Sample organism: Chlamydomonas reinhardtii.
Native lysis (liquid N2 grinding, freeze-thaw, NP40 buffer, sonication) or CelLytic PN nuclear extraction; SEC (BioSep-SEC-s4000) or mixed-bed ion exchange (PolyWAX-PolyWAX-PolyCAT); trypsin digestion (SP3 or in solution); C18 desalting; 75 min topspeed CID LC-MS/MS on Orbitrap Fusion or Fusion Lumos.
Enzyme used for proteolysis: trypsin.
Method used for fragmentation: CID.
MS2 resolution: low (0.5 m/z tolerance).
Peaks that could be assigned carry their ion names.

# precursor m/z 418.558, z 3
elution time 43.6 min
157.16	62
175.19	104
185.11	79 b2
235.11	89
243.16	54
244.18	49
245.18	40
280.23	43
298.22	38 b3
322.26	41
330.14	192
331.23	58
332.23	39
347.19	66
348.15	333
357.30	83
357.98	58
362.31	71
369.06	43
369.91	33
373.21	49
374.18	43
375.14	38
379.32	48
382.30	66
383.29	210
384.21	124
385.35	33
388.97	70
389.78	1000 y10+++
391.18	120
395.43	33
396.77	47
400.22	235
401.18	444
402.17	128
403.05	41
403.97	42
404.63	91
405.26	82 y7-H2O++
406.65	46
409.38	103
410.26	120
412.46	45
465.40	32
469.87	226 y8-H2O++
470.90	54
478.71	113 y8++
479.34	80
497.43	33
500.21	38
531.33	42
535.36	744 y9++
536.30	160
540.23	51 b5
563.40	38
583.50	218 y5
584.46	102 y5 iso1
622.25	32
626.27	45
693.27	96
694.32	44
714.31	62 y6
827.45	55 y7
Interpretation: SPLEIMDHALK
Confidence: 0.99
Lower-ranked matches: none close
Modifications: none
Formula: C55H92N14O17S
Share of listed intensity explained: 39%
Bonds covered: 6 of 10
Measured neutral mass: 1252.652 Da
Stretches of unproven order: D7-K11